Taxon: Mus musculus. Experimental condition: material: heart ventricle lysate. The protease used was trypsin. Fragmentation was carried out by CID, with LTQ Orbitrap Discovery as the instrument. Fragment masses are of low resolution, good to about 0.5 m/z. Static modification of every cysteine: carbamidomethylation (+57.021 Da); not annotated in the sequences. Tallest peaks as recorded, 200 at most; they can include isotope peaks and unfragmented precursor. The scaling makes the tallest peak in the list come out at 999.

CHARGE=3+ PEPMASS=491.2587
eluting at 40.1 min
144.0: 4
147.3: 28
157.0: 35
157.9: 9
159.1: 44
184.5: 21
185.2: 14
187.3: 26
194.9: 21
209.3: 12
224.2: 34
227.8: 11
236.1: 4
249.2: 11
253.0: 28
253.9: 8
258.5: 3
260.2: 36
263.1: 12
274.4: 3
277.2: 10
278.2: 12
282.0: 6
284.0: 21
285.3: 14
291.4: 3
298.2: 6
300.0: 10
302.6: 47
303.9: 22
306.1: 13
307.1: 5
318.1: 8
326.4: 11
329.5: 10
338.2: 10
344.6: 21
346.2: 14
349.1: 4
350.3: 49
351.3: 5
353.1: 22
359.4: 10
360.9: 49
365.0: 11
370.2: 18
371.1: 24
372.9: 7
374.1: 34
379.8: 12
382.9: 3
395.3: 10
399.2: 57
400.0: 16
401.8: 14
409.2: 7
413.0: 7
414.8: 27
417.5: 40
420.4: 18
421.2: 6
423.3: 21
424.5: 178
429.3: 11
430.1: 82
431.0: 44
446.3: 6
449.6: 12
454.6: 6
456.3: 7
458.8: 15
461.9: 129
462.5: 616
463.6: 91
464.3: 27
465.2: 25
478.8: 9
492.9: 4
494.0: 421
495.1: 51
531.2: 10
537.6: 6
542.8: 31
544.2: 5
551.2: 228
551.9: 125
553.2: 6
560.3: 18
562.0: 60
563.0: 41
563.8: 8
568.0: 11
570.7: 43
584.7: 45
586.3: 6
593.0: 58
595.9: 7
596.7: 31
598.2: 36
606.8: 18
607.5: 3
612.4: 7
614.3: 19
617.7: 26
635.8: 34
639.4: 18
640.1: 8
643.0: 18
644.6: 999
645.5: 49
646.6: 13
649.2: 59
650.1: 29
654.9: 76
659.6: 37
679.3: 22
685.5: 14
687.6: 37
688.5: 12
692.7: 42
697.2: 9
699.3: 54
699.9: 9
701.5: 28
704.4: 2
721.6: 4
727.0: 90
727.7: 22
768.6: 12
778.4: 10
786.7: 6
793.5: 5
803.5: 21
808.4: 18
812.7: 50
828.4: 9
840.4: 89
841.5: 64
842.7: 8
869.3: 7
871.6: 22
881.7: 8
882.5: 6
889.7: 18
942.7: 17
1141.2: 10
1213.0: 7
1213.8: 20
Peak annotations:
644.6: y11 2+
462.5: y12 3+ or b8-H2O 2+
494.0: y9 2+
551.2: y10 2+
430.1: y11 3+
159.1: immonium W
687.6: y6
260.2: y2
147.3: y1
371.1: b3
688.5: y6 iso1
Candidate sequences:
  SPWDPSDRSALLK [99%]
Modified residues: none | Calculated mass: 1470.7467 Da | Error: +5.1 ppm | Matched intensity: 44% | Bond coverage: 6 of 12 | Protein: Natriuretic peptides A (Nppa, P05125) | Position in protein: 99-111 | Taxon: Mus musculus | Measured neutral mass: 1470.754 Da | Residues the ladder does not order: S1-P2, P5-D7, R8-L11